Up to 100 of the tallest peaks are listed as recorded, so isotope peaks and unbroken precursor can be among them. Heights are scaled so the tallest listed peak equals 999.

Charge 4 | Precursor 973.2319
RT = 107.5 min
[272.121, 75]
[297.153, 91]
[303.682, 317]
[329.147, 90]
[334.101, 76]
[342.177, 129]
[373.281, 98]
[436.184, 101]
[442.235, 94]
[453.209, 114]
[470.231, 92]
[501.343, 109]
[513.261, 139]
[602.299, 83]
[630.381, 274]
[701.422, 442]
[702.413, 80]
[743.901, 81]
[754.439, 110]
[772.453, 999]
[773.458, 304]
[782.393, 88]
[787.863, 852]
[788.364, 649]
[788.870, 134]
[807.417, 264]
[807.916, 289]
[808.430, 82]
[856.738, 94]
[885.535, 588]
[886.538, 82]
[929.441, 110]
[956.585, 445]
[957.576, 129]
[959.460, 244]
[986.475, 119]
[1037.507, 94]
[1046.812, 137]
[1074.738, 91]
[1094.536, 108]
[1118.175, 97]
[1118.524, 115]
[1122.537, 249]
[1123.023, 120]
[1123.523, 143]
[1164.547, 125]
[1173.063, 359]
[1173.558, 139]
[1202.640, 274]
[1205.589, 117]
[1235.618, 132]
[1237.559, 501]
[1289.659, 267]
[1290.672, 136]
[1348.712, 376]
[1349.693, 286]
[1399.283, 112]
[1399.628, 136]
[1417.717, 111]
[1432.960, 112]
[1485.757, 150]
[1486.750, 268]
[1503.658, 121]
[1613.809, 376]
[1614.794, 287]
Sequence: RFMLPNAEYLIHQPM[+15.9949]GGTGGGTQQSDMAIAAEQLLK
Match confidence: high, 99%
Formula: C168H269N47O53S3
Theoretical neutral mass: 3888.8961 Da
Cleavages seen: 19 of 35
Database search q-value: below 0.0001
Peak identities:
272.121,internal AAE
373.281,y3
501.343,y4
630.381,y5
701.422,y6
754.439,y7-H2O
772.453,y7
773.458,y7 isotope
807.417,b13++
807.916,b13++ isotope
885.535,y8
886.538,y8 isotope
929.441,b15++
956.585,y9
959.460,b8
986.475,b17++
1094.536,a9
1122.537,b9
1164.547,b22-NH3++
1173.063,b22++
1173.558,b22++ isotope
1202.640,y11
1235.618,b10
1289.659,y12
1290.672,y12 isotope
1348.712,b11
1417.717,y13
1485.757,b12
1486.750,b12 isotope
1613.809,b13

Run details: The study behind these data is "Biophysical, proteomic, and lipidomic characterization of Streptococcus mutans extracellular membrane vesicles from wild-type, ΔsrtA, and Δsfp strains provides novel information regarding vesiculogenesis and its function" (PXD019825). The biological material was derived from Streptococcus mutans serotype C. The sample: material: cytoplasmic membrane; medium: Terleckyj defined medium; genotype: wild type. Digest: trypsin. Mass spectrometer: Q Exactive HF.